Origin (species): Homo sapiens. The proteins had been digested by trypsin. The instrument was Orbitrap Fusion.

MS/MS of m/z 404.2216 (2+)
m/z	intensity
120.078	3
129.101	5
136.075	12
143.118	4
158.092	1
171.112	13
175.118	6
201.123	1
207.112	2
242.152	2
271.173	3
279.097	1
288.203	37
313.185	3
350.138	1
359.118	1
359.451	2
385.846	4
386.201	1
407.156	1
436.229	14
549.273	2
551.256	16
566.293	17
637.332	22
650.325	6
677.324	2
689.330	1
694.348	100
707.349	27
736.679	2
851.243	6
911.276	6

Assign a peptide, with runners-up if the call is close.
1. LGAYDLR - 99%

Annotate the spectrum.
136.075 imm. Y | 143.118 a2 | 158.092 y1-NH3 | 171.112 b2 | 175.118 y1 | 242.152 b3 | 271.173 y2-NH3 | 279.097 internal-YD | 288.203 y2 | 386.201 y3-NH3 | 407.156 internal-GAYD | 549.273 y4-NH3 | 566.293 y4 | 637.332 y5 | 677.324 y6-NH3 | 694.348 y6

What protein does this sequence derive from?
Azurocidin (AZU1, P20160), residues 81 to 87.

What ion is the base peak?
Ion y6 is the peak at m/z 694.348: the last 6 residues (GAYDLR), charge 1+.